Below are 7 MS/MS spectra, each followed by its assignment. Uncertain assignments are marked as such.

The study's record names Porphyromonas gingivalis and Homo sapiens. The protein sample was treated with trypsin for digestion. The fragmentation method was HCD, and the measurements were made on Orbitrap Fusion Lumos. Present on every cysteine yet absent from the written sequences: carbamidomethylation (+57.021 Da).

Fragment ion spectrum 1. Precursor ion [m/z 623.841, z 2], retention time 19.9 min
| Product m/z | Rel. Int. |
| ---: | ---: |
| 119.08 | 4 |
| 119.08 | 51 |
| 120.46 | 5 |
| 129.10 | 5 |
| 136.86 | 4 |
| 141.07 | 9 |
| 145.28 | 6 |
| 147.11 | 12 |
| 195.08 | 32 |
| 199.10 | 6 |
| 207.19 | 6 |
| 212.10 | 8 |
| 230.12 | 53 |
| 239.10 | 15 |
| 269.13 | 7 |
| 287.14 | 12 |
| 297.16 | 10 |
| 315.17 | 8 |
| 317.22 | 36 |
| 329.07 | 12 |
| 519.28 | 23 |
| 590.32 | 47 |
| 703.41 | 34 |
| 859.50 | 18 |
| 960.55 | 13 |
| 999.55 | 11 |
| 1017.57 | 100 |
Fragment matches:
147.11	y(1)
317.22	y(3)
519.28	y(5)
590.32	y(6)
703.41	y(7)
859.50	y(8)
960.55	y(9)
1017.57	y(10)
230.12	b(2)
287.14	b(3)
129.10	y(1)-H2O
999.55	y(10)-H2O
212.10	b(2)-H2O
269.13	b(3)-H2O
297.16	int(GTK(+27.99)-H2O)
315.17	int(GTK(+27.99))
Ranked matches:
1. TQGTK(+27.99)IASDGLK - fairly confident
Monoisotopic mass: 1245.6565 Da
Explained intensity: 73%
Species: Homo sapiens

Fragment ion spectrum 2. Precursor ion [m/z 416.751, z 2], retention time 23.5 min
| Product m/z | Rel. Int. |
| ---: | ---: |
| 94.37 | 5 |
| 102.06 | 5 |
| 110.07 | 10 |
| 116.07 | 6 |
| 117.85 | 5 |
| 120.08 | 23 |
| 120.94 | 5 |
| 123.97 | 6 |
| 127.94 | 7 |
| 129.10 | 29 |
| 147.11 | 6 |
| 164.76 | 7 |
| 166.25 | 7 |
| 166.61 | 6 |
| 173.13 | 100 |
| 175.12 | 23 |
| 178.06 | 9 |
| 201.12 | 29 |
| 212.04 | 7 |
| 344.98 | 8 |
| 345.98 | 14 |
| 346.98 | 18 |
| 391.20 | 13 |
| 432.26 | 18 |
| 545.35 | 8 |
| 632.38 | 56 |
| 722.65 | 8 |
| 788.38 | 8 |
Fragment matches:
175.12	y(1)
432.26	y(4)
545.35	y(5)
632.38	y(6)
201.12	b(2)
173.13	a(2)
Ranked matches:
1. SISISVAR - fairly confident
Monoisotopic mass: 831.4814 Da
Explained intensity: 53%

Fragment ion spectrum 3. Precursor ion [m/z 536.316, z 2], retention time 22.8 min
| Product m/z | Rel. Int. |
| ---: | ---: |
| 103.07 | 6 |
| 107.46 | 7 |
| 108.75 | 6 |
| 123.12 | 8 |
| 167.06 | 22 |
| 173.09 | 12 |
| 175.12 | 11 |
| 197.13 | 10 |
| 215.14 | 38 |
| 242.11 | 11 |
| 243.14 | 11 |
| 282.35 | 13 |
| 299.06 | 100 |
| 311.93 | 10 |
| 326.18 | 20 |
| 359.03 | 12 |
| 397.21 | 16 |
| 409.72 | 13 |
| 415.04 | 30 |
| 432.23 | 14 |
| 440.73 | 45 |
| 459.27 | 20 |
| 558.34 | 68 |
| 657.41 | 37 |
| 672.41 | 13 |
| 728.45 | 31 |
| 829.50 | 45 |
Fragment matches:
175.12	y(1)
459.27	y(3)
558.34	y(4)
657.41	y(5)
728.45	y(6)
829.50	y(7)
243.14	b(2)
326.18	b(3)-H2O
397.21	b(4)-H2O
215.14	a(2)
173.09	int(TA)
Ranked matches:
1. ELTAVVQK(+27.99)R - fairly confident
Monoisotopic mass: 1070.6084 Da
Explained intensity: 49%
Species: Homo sapiens

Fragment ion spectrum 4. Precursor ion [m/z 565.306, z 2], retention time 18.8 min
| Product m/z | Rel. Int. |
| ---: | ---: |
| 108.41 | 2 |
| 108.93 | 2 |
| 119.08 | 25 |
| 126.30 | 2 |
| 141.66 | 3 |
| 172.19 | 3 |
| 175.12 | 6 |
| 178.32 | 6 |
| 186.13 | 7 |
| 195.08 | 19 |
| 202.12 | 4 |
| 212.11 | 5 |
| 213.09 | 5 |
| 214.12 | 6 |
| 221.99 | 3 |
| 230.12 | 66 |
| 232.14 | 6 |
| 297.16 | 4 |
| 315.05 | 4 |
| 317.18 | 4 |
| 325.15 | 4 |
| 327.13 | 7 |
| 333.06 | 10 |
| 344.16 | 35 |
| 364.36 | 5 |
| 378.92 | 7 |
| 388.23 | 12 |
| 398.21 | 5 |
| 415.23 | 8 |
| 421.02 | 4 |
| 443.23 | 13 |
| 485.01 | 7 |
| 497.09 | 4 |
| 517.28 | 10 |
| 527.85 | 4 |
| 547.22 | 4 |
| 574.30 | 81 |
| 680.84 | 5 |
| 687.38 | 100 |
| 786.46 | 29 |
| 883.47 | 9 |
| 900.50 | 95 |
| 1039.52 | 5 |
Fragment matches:
175.12	y(1)
232.14	y(2)
388.23	y(3)
517.28	y(4)
574.30	y(5)
687.38	y(6)
786.46	y(7)
900.50	y(8)
230.12	b(2)
344.16	b(3)
443.23	b(4)
883.47	y(8)-NH3
212.11	b(2)-H2O
213.09	b(2)-NH3
327.13	b(3)-NH3
202.12	a(2)
415.23	a(4)
186.13	int(NV-CO)
214.12	int(NV)
Ranked matches:
1. TQNVLGEK(+27.99)GR - fairly confident
Monoisotopic mass: 1128.5887 Da
Explained intensity: 78%
Species: Homo sapiens

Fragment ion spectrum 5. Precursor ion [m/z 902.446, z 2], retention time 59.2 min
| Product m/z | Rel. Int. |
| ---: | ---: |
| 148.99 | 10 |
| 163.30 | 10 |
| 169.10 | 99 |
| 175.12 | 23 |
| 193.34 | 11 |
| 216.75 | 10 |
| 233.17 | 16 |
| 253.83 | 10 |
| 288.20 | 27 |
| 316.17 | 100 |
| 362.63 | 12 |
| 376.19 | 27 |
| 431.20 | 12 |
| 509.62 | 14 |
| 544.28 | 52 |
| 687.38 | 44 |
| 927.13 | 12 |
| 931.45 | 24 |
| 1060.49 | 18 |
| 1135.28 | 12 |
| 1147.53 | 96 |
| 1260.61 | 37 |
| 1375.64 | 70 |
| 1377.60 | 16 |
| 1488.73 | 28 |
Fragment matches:
175.12	y(1)
288.20	y(2)
687.38	y(6)
931.45	y(8)
1060.49	y(9)
1147.53	y(10)
1260.61	y(11)
1375.64	y(12)
1488.73	y(13)
169.10	b(2)
316.17	b(3)
544.28	b(5)
376.19	int(FID)
Ranked matches:
1. PAFIDISEEDQAAELR - confident
Monoisotopic mass: 1802.8687 Da
Explained intensity: 82%
Species: Homo sapiens

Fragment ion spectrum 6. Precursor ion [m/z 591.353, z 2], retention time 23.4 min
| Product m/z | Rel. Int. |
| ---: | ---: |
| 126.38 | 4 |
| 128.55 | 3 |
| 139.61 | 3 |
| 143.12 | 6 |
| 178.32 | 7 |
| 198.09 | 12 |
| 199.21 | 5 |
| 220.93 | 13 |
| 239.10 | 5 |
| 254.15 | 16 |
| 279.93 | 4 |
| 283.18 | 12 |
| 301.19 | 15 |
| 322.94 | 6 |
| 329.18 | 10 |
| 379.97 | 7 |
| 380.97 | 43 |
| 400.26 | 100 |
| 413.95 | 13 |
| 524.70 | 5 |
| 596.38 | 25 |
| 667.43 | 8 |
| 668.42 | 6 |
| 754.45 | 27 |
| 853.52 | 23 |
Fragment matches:
400.26	y(3)
596.38	y(5)
754.45	y(7)
853.52	y(8)
329.18	b(4)
198.09	b(3)-H2O
301.19	a(4)
254.15	int(PK(+27.99))
Ranked matches:
1. GTGIVSAPVPK(+27.99)K - doubtful

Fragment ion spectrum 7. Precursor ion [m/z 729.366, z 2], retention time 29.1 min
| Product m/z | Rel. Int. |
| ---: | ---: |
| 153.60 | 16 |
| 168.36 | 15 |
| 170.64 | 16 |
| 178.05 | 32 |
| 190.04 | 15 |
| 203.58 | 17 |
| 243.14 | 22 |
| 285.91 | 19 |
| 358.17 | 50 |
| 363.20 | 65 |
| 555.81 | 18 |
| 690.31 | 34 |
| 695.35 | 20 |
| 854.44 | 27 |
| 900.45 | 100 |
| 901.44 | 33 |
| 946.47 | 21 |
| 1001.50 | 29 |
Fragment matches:
363.20	y(3)
690.31	y(6)
900.45	y(8)
1001.50	y(9)
243.14	b(2)
358.17	b(3)
Ranked matches:
1. IEDVTPIPS(+27.99)DSTR - leaning
2. IEDVTPIPSDS(+27.99)TR - doubtful
Positional isomers that this scan does not fully resolve.
Species: Homo sapiens